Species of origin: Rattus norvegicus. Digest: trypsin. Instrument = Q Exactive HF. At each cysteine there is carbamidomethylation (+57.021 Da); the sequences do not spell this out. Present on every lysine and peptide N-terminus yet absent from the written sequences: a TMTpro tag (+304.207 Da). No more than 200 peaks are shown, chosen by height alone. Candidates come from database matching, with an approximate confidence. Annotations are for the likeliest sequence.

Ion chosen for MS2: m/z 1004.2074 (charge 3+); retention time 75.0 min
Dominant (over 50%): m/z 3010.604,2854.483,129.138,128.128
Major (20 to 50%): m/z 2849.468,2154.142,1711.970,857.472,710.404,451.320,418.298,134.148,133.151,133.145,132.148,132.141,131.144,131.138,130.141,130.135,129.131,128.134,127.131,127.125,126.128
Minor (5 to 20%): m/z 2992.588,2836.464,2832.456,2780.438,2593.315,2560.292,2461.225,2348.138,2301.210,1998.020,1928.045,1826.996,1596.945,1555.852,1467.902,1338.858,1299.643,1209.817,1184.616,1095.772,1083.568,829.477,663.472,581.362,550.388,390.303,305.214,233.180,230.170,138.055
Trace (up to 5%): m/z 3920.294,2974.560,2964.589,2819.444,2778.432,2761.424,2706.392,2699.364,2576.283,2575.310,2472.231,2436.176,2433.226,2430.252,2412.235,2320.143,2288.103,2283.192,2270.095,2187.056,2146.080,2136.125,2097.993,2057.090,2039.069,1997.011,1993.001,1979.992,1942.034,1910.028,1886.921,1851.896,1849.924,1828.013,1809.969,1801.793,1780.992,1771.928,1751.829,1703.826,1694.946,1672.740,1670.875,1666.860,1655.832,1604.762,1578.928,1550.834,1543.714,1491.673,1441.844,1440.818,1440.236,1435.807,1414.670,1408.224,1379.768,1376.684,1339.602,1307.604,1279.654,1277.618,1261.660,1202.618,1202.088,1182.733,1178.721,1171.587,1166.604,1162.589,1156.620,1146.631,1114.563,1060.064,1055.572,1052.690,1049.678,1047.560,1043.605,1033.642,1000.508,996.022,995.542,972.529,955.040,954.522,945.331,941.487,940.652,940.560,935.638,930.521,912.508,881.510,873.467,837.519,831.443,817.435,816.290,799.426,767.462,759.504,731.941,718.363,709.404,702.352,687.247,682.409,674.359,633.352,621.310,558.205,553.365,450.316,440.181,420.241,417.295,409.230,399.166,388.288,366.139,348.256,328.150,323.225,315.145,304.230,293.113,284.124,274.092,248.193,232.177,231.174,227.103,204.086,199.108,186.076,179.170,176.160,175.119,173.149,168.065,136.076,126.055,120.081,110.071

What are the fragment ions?
y1 = 451.320 | y2 = 550.388 | y3 = 663.472 | y4 = 1095.772 | y5 = 1209.817 | y6 = 1338.858 | y7 = 1467.902 | y8 = 1596.945 | y9 = 1711.970 | y10 = 1826.996 | y11 = 1928.045 | y12 = 2057.090 | y13 = 2154.142 | y14 = 2301.210 | y15 = 2430.252 | y16 = 2593.315 | b1 = 418.298 | b2 = 581.362 | b3 = 710.404 | b4 = 857.472 | b5 = 954.522 | b6 = 1083.568 | b7 = 1184.616 | b8 = 1299.643 | b9 = 1414.670 | b10 = 1543.714 | b11 = 1672.740 | b12 = 1801.793 | b14 = 2348.138 | b15 = 2461.225 | b16 = 2560.292 | y8-H2O = 1578.928 | y9-NH3 = 1694.946 | y10-NH3 = 1809.969 | y11-H2O = 1910.028 | y12-H2O = 2039.069 | y13-H2O = 2136.125 | y14-H2O = 2283.192 | y15-H2O = 2412.235 | y16-H2O = 2575.310 | b7-H2O = 1166.604 | a1 = 390.303 | a2 = 553.365 | a3 = 682.409 | a4 = 829.477 | a6 = 1055.572 | a7 = 1156.620 | a14 = 2320.143 | a15 = 2433.226 | precursor = 3010.604 | int(PE-CO) = 199.108 | int(PE) = 227.103 | int(YE) = 293.113 | int(PET) = 328.150 | int(YEF) = 440.181 | int(PETDD) = 558.205 | int(PETDDE) = 687.247 | int(NKLV) = 759.504 | imm F = 120.081 | imm Y = 136.076 | whole tag = 305.214 | tag reporter = 126.128 | tag reporter = 127.125 | tag reporter = 127.131 | tag reporter = 128.128 | tag reporter = 128.134 | tag reporter = 129.131 | tag reporter = 129.138 | tag reporter = 130.135 | tag reporter = 130.141 | tag reporter = 131.138 | tag reporter = 131.144 | tag reporter = 132.141 | tag reporter = 132.148 | tag reporter = 133.145 | tag reporter = 133.151 | tag reporter = 134.148 | y10 iso1 = 1828.013

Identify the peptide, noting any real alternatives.
IYEFPETDDEEENKLVK
Probability correct: 0.99

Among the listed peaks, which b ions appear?
b1, b2, b3, b4, b5, b6, b7, b8, b9, b10, b11, b12, b14, b15 and b16.

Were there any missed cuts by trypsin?
1: after K14.

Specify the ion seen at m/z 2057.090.
Identity of m/z 2057.090: y12 - the last 12 residues (ETDDEEENKLVK), charge 1+.

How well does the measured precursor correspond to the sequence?
That is an error of 0.0 ppm, since the calculated m/z is 1004.2074.